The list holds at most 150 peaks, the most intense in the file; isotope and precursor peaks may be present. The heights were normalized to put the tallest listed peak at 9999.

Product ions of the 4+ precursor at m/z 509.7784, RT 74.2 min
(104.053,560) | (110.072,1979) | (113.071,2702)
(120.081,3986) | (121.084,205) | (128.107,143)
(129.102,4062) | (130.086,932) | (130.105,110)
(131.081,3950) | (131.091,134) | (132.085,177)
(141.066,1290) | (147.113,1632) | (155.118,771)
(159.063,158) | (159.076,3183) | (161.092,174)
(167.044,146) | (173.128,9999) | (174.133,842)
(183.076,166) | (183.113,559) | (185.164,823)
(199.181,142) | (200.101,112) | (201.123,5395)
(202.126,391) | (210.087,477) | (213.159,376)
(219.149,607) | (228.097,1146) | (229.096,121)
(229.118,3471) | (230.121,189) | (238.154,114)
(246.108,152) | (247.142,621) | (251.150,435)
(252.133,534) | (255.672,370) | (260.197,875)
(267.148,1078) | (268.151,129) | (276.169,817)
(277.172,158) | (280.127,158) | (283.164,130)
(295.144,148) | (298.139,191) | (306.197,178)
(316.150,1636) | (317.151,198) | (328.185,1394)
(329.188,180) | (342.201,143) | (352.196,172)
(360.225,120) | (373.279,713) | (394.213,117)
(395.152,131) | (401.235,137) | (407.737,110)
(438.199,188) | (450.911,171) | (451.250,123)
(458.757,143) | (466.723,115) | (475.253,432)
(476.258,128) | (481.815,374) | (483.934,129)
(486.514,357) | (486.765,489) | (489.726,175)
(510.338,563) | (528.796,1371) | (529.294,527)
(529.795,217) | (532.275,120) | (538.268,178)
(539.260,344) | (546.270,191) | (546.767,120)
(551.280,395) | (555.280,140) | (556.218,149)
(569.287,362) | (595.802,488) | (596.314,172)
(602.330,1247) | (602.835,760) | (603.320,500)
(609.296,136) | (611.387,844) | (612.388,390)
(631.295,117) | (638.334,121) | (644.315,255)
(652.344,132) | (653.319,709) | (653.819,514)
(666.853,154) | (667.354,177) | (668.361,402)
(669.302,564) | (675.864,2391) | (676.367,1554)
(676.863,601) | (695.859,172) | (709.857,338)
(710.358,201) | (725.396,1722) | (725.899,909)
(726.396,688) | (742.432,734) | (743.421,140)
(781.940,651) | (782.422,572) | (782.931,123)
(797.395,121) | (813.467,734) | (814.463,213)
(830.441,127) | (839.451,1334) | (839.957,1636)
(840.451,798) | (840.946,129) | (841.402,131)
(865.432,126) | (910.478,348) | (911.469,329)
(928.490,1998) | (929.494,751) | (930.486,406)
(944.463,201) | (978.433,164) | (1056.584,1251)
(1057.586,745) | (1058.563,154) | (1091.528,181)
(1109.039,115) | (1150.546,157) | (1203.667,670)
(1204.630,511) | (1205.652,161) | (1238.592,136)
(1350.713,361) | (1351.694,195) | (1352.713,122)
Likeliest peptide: GTSLDLVFFKDAMTHLIK [very high]
Formula: C94H150N22O26S | Monoisotopic mass: 2035.0812 Da | Mass error: +1.6 ppm | Backbone bonds with an ion: 16 of 17 | Source protein: Dynein axonemal heavy chain 8 (DNAH8, Q96JB1) | Species: Homo sapiens | Observed mass: 2035.084 Da | Residues the ladder does not order: G1-T2
Marked peaks:
147.113 y1
260.197 y2
373.279 y3
255.672 y4 2+
611.387 y5
306.197 y5 2+
742.432 y6
813.467 y7
928.490 y8
1056.584 y9
528.796 y9 2+
602.330 y10 2+
1350.713 y11
675.864 y11 2+
450.911 y11 3+
725.396 y12 2+
483.934 y12 3+
781.940 y13 2+
839.451 y14 2+
159.076 b2
246.108 b3
555.280 b15 3+
129.102 y1-H2O
130.086 y1-NH3
910.478 y8-H2O
911.469 y8-NH3
666.853 y11-H2O 2+
667.354 y11-NH3 2+
830.441 y14-H2O 2+
141.066 b2-H2O
228.097 b3-H2O
569.287 b6-H2O
668.361 b7-H2O
131.081 a2
173.128 internal SL-CO
183.113 internal SL-H2O
185.164 internal LV-CO
201.123 internal SL
213.159 internal LV
219.149 internal VF-CO
229.118 internal LD
247.142 internal VF
251.150 internal HL
267.148 internal FF-CO
276.169 internal FK
295.144 internal FF
298.139 internal SLD-H2O
316.150 internal SLD
328.185 internal DLV
342.201 internal LDL
352.196 internal THL
360.225 internal LVF
394.213 internal VFF
475.253 internal DLVF
538.268 internal FFKD
104.053 immonium M
110.072 immonium H
120.081 immonium F
121.084 immonium F isotope
130.105 y1-H2O isotope
131.091 y1-NH3 isotope
132.085 a2 isotope
174.133 internal SL-CO isotope
202.126 internal SL isotope
230.121 internal LD isotope
268.151 internal FF-CO isotope
277.172 internal FK isotope
317.151 internal SLD isotope
329.188 internal DLV isotope
451.250 y11 3+ isotope
476.258 internal DLVF isotope
529.294 y9 2+ isotope
529.795 y9 2+ 2nd isotope
602.835 y10 2+ isotope
612.388 y5 isotope
676.367 y11 2+ isotope
676.863 y11 2+ 2nd isotope
725.899 y12 2+ isotope
726.396 y12 2+ 2nd isotope
839.957 y14 2+ isotope
840.451 y14 2+ 2nd isotope
840.946 y14 2+ 3rd isotope
929.494 y8 isotope
1057.586 y9 isotope

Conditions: Source organism: Homo sapiens. The sample: material: ejaculated spermatozoa. Proteins were subjected to digestion with trypsin. MS/MS fragmentation: HCD.